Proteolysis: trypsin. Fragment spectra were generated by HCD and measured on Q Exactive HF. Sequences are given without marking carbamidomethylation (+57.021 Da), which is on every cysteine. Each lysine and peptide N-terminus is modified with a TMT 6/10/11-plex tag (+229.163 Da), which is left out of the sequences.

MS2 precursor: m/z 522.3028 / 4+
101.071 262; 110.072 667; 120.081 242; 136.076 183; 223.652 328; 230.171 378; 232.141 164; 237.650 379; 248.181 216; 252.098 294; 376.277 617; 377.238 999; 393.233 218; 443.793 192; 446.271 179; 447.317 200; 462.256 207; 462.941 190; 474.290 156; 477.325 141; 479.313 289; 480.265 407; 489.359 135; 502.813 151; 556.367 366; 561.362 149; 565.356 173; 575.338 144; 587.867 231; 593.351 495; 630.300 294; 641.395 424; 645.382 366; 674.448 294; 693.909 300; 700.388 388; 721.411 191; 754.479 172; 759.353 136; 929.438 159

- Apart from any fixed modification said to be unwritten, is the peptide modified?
  Yes, namely deamidation on N6.

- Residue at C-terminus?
  K = lysine.

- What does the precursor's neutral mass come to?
  With 1.00728 as the proton mass, (m/z − 1.00728) × 4 = 2085.182 Da.

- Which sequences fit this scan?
  - FPPEPN[+0.9840]GILHIGHAK (confident)

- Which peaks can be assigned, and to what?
  110.072: imm H
120.081: imm F
230.171: intact tag
376.277: y1
377.238: b1
446.271: y6++
447.317: y2
462.941: y11+++
474.290: b2
502.813: y7++
587.867: y9++
641.395: y4
645.382: y10++
693.909: y11++
700.388: b4
754.479: y5

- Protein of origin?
  Glutamine--tRNA ligase (Qars1, Q66H61), residues 268 to 282 (shared; other genes: 1).

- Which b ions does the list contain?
  b1, b2 and b4.

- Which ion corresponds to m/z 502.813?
  The m/z 502.813 peak is y7++, meaning the last 7 residues (LHIGHAK), charge 2+.

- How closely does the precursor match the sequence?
  The error is +2.1 ppm relative to the theoretical m/z of 522.3017.